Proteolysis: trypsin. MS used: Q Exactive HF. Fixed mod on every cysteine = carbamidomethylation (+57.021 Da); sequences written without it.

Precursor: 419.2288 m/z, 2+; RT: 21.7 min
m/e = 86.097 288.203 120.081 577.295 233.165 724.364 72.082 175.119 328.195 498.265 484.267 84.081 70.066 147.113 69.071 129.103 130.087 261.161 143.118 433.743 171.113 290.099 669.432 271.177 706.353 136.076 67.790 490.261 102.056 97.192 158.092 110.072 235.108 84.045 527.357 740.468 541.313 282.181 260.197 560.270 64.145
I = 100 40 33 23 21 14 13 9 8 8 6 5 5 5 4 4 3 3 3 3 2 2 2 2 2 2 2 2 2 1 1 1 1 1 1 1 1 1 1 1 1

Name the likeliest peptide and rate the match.
IFSSDIR
Match probability: 0.99

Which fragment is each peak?
  86.097 imm(L/I)
  120.081 imm(F)
  158.092 y1-NH3+
  175.119 y1+
  233.165 a2+
  235.108 internal FS
  261.161 b2+
  271.177 y2-NH3+
  288.203 y2+
  290.099 internal SSD
  490.261 y4+
  560.270 y5-NH3+
  577.295 y5+
  706.353 y6-H2O+
  724.364 y6+

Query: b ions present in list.
b2.